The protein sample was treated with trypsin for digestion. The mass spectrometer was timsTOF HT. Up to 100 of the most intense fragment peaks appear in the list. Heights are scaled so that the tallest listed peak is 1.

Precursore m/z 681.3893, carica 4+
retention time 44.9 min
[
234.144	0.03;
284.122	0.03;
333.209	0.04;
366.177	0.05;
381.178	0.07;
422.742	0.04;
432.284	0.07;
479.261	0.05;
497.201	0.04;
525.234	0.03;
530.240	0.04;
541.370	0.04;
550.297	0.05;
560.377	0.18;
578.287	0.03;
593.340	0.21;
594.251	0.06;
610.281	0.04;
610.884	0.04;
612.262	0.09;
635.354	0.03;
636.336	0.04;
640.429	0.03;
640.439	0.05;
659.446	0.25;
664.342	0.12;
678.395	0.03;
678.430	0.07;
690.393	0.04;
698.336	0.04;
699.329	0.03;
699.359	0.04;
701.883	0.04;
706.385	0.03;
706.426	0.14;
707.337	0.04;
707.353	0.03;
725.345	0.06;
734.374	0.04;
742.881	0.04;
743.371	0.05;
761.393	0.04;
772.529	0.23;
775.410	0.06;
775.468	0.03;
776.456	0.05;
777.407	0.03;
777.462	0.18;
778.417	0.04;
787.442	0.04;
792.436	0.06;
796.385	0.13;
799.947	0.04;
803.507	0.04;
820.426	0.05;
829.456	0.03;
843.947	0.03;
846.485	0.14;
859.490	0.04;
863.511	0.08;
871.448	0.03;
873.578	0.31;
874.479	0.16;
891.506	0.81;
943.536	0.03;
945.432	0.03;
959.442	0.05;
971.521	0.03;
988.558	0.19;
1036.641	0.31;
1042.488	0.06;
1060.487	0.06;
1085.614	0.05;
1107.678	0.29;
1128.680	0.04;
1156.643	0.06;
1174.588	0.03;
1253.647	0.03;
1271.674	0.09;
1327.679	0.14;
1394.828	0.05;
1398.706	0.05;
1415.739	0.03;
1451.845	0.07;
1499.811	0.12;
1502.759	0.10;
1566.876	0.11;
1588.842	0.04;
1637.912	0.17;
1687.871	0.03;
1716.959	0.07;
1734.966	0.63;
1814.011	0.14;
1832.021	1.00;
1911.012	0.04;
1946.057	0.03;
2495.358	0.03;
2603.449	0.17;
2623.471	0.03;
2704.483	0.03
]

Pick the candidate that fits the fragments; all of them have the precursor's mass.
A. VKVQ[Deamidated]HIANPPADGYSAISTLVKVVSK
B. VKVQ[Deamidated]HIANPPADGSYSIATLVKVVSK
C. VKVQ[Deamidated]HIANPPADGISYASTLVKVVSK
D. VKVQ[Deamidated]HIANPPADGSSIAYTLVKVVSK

D

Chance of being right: 0.85
Marked peaks:
y2: 234.14
internal-PAD: 284.12
internal-VQ[Deamidated]H: 366.18
internal-PPAD: 381.18
y4: 432.28
internal-VQ[Deamidated]HI: 479.26
internal-PPADGS: 525.23
y5: 560.38
b5: 593.34
y11²⁺: 610.88
b12²⁺: 636.34
y6: 659.45
a6: 678.43
b14-H2O²⁺: 699.36
b6: 706.43
b15-H2O²⁺: 742.88
b15-NH3²⁺: 743.37
y7: 772.53
b7: 777.46
b17²⁺: 843.95
a8: 863.51
y8: 873.58
b8-NH3: 874.48
b8: 891.51
b9: 988.56
y9: 1036.64
b10: 1085.61
y10: 1107.68
b11: 1156.64
b12: 1271.67
y13: 1394.83
b14-NH3: 1398.71
b14: 1415.74
y14: 1451.85
b15: 1502.76
y15: 1566.88
y16: 1637.91
y17-H2O: 1716.96
y17: 1734.97
y18-H2O: 1814.01
y18: 1832.02
y19: 1946.06
y24: 2495.36
y25: 2623.47